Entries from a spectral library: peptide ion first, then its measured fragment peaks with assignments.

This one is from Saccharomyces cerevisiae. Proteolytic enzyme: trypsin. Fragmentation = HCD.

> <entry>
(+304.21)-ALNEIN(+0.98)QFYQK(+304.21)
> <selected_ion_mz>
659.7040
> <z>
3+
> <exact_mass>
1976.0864
# MZ,int,Annotation
110.071,22,
120.081,169,immonium F
136.071,23,
136.076,236,immonium Y
147.076,47,
178.394,84,
178.401,24,
181.097,38,
198.087,40,
216.098,57,int NE-28
226.082,50,int NE-18
226.163,22,y1^2+
230.170,84,
232.177,22,
233.180,25,
244.093,301,int NE
281.188,62,
281.680,82,y2-17^2+
283.144,118,int FY-28
292.129,30,int YQ
302.193,20,
305.214,113,tag ion
311.139,31,int FY
340.151,20,
346.139,61,
348.257,34,a1
357.177,38,int LNE
358.201,52,
366.714,52,
371.726,19,y3^2+
374.135,19,
376.252,270,b1
388.288,56,
391.161,36,int N(+0.98)QF
391.741,37,
400.746,29,
451.320,576,y1
461.342,21,a2
489.336,245,b2
561.369,50,y2-18
562.352,213,y2-17
575.383,27,a3
579.379,458,y2
603.379,338,b3
704.427,120,a4
707.405,26,
725.416,23,y3-17
732.421,999,b4
742.442,286,y3
817.510,57,a5
827.494,21,b5-18
828.481,20,b5-17
845.504,298,b5
889.510,160,y4
960.531,95,b6
1000.545,23,y5-17
1060.594,26,a7
1088.589,116,b7
1089.591,121,b7 isotope
1132.596,37,y6
1133.595,41,y6 isotope
1154.688,23,
1208.668,19,
1236.663,21,
Conf.: very strong